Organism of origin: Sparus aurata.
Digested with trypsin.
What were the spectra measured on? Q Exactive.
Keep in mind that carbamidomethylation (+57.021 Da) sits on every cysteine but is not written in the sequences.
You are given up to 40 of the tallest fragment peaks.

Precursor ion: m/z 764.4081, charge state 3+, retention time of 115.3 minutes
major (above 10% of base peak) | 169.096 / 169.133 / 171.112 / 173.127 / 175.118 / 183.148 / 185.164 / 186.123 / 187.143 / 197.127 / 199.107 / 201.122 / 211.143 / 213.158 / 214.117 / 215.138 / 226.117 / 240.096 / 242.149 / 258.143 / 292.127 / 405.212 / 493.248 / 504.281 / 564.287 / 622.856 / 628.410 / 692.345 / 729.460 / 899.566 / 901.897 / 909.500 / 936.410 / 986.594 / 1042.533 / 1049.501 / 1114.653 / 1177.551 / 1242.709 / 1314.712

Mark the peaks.
175.118 = y1, 258.143 = int. SGL, 493.248 = b5, 564.287 = b6, 628.410 = y5, 692.345 = b7, 729.460 = y6, 899.566 = y8, 936.410 = b9, 986.594 = y9, 1049.501 = b10, 1114.653 = y10, 1177.551 = b11, 1242.709 = y11

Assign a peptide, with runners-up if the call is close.
HGVAQAQEDIQQSGLTQLLVR
Match confidence: 99%

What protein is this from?
Zinc finger ZZ-type and EF-hand domain containing 1 (ZZEF1, A0A671TZN4), residues 2409 to 2429.